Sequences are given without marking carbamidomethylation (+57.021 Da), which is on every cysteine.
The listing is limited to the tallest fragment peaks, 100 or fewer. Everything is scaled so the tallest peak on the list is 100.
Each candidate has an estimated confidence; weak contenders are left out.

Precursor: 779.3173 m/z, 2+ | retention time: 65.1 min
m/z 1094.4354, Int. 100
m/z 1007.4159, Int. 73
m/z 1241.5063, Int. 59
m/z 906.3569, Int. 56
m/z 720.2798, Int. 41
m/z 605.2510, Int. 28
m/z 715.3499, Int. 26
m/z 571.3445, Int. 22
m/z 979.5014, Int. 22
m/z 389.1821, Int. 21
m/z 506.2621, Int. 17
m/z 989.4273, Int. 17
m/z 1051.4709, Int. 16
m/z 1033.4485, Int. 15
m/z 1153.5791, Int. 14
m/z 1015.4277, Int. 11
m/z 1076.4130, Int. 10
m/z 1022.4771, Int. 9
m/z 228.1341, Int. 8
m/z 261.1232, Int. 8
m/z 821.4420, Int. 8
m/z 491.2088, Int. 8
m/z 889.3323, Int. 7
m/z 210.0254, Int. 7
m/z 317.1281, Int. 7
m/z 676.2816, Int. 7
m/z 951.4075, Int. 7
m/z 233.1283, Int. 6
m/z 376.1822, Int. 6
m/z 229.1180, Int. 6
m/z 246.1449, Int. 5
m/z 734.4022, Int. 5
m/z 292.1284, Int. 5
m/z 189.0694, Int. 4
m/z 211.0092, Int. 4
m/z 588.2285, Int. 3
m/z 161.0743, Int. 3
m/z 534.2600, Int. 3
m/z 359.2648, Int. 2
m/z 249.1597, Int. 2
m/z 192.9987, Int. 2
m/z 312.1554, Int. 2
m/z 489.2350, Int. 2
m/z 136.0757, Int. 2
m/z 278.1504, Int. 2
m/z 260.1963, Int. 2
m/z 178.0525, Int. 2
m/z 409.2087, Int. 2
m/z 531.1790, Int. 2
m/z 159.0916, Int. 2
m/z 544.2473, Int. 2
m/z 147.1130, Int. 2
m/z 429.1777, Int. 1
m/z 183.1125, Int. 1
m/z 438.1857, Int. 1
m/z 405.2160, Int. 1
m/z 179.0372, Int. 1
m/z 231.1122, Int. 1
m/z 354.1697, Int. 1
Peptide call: GMQFSTWDNDNDK, 99%
Explained intensity: 57% | Bond coverage: 10 of 12 | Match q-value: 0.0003 | Source protein: Fibrinogen gamma chain (FGG, P02679) | Location: 335-347 | Protein's organism: Homo sapiens | Observed mass: 1556.620 Da | Specificity: one end was not made by the enzyme
Annotation: y_1 = 147.1130 | y_3 = 376.1822 | y_4 = 491.2088 | y_5 = 605.2510 | y_6 = 720.2798 | y_7 = 906.3569 | y_8 = 1007.4159 | y_9 = 1094.4354 | y_10 = 1241.5063 | b_2 = 189.0694 | b_3 = 317.1281 | y_5-NH3 = 588.2285 | y_7-NH3 = 889.3323 | y_11-H2O 2+ = 676.2816 | a_2 = 161.0743 | imm. W = 159.0916

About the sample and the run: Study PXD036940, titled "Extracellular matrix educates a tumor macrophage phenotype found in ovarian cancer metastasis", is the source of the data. Derived from Homo sapiens. The study asks whether the tumor extracellular matrix directly educates tumor-associated macrophage phenotypes in ovarian cancer omental metastasis. Patient metastatic tissues were decellularized, and their ECM composition was profiled by ECM-focused proteomics; these profiles were grouped into ECM composition groups and related to disease score and immune cell counts. Monocytes were then cultured on the decellularized tissues. Conditions of this sample: clinical group: ovarian cancer metastasis; extract: ECM enrichment, urea solubilization, trypsin digest. Digested with trypsin. Which instrument? Q Exactive.